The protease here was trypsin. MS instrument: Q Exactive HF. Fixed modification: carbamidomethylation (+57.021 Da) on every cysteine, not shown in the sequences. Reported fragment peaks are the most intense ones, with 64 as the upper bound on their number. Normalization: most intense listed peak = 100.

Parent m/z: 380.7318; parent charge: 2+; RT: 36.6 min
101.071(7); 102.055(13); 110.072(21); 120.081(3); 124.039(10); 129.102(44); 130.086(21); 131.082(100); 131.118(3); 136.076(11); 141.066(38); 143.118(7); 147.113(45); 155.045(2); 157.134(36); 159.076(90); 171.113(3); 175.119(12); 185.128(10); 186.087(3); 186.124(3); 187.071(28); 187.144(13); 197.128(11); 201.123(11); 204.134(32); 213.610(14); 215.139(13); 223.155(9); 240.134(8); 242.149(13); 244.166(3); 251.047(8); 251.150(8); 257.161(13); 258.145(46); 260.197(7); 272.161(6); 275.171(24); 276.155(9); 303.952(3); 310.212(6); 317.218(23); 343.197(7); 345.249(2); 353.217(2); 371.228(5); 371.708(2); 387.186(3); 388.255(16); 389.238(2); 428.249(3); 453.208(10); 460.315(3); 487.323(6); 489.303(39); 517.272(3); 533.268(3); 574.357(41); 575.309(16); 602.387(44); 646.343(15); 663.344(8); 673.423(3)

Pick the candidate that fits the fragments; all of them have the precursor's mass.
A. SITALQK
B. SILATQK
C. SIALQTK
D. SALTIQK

The peptide is SALTIQK (D). A count of matched b and y ions gives 5 for A, 4 for B, 5 for C and 8 for D.

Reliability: 0.99
Peak annotations: 147.113: y1, 275.171: y2, 388.255: y3, 489.303: y4, 602.387: y5, 673.423: y6, 159.076: b2, 272.161: b3, 129.102: y1-18, 130.086: y1-17, 257.161: y2-18, 258.145: y2-17, 371.228: y3-17, 141.066: b2-18, 131.082: a2, 244.166: a3, 157.134: int. AL-28, 185.128: int. AL, 187.144: int. LT-28, 197.128: int. LT-18, 215.139: int. LT, 242.149: int. IQ, 343.197: int. TIQ, 101.071: imm(Q)